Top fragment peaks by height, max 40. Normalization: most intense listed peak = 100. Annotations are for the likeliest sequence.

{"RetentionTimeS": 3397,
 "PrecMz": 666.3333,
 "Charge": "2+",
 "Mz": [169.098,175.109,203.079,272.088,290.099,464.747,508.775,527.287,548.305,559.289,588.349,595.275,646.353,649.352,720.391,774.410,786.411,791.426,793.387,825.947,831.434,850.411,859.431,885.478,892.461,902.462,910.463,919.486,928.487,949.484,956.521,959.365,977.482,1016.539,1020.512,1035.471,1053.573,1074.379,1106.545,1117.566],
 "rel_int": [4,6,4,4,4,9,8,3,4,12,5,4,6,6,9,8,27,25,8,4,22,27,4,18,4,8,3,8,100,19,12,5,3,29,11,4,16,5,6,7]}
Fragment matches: 786.411 -> y8-CH4SO, 850.411 -> y8, 949.484 -> y9, 885.478 -> y9-CH4SO, 1053.573 -> y11-CH4SO, 956.521 -> y10-CH4SO, 559.289 -> y11 2+, 1020.512 -> y10, 793.387 -> y7, 1117.566 -> y11, 646.353 -> y6, 527.287 -> y11-CH4SO 2+
Proposed sequence: DVPAVGM(ox)SVGVER
Estimated probability: 0.90
Mods: oxidation on M7; Molecular formula: C55H94N16O20S; Monoisotopic mass: 1330.6551 Da; Matched intensity: 35%; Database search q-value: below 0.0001; Precursor neutral mass: 1330.652 Da; Stretches of unproven order: D1-V2, S8-R13

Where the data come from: The study's record names Homo sapiens and Toxoplasma gondii RH. Recorded for this sample: strain: RH AP2XII-1 mAID / AP2XI-2 mAID; material: infected human foreskin fibroblast cells; genotype: AP2XII-1 and AP2XI-2 conditional double knockdown (auxin-inducible degron); treatment: indole-3-acetic acid (AP2 depletion); time: 48 h; medium: DMEM with 10% fetal bovine serum. Digestion was done with trypsin. The mass spectrometer was Q Exactive HF.